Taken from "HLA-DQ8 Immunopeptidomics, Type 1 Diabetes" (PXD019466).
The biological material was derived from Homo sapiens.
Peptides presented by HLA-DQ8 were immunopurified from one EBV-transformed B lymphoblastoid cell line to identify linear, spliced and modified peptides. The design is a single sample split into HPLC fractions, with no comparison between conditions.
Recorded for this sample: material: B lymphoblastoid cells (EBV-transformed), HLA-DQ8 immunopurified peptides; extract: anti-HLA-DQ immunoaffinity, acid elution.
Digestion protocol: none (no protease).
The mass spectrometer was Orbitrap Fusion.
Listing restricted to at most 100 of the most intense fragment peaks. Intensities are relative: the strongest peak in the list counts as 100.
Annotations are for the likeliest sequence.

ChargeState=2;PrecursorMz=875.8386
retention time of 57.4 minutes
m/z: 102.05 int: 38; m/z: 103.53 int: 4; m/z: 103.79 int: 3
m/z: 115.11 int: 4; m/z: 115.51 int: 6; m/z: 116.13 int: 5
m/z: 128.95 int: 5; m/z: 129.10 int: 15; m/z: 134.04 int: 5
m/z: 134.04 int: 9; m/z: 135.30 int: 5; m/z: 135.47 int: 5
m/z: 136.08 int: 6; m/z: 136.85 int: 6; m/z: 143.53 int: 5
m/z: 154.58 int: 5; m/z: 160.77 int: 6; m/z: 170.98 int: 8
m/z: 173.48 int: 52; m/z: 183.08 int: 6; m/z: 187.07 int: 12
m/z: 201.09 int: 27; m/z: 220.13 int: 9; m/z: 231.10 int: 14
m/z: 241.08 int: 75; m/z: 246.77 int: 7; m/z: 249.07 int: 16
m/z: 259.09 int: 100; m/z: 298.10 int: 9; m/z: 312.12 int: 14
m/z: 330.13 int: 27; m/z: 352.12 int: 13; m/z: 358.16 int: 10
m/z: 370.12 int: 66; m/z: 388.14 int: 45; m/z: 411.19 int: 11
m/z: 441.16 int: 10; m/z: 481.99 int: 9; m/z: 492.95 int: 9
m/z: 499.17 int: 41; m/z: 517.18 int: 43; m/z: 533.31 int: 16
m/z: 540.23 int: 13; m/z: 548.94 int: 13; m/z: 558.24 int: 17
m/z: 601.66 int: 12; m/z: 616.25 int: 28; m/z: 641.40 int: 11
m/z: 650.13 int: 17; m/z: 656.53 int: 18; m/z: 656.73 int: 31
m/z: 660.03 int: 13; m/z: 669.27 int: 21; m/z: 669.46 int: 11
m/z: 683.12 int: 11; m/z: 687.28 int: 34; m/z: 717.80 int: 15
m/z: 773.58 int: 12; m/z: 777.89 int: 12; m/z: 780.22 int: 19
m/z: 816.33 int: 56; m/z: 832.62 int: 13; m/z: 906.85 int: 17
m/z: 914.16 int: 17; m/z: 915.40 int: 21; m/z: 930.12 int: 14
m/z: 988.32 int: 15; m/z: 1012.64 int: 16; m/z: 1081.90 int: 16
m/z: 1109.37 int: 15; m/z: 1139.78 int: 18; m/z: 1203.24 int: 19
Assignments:
ion	m/z
y1 +D	134.04
y2 +D	249.07
b2 +EE	259.09
b3 +E	388.14
b4 +E	517.18
b5 +V	616.25
b6 +A	687.28
b7 +E	816.33
b8 +V	915.40
b2-H2O	241.08
b3-H2O	370.12
b4-H2O	499.17
b6-H2O	669.27
a1	102.05
a2	231.10
internal-AE-H2O	183.08
internal-AD	187.07
internal-AE	201.09
internal-EEA-H2O	312.12
internal-EEA	330.13
internal-EEV	358.16
Top candidate: EEEEVAEVEEEEADD
Probability correct: 0.99
Other possibilities: nothing close
Formula: C69H103N15O38 | Calculated monoisotopic mass: 1749.6588 Da | Precursor error: +2.2 ppm | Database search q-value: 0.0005 | From protein: Amyloid-beta precursor protein (APP, P05067) | Position in protein: 230-244 | Neutral mass: 1749.663 Da | Order taken from the database: E9-A13